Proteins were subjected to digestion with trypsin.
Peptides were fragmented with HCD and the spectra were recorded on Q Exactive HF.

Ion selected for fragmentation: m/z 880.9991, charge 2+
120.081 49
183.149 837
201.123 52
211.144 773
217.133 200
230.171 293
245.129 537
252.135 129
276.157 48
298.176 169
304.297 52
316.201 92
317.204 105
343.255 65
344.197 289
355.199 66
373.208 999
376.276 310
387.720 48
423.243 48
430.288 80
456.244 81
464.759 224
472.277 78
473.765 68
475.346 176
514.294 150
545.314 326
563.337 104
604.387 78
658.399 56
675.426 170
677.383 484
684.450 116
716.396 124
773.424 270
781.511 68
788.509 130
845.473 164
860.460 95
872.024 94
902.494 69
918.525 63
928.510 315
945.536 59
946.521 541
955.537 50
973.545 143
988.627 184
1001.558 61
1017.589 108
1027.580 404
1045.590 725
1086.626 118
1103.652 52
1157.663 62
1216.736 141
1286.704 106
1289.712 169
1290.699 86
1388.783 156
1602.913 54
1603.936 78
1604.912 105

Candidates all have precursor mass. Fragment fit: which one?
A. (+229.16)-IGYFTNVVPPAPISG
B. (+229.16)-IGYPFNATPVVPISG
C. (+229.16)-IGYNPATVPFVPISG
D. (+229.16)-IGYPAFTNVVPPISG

The peptide is (+229.16)-IGYNPATVPFVPISG (C). Matched b and y ions by option: 5 for A, 7 for B, 12 for C and 5 for D.

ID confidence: near certain, 99%
Interpreted peaks:
mz,ion
120.081,imm. F
230.171,intact tag
276.157,y3
298.176,internal TVP
343.255,b1
344.197,internal VPF
355.199,y4-H2O
373.208,y4
472.277,y5
563.337,b3
677.383,b4
716.396,y7
845.473,b6
918.525,a7
928.510,b7-H2O
946.521,b7
1017.589,a8
1027.580,b8-H2O
1045.590,b8
1289.712,b10
1388.783,b11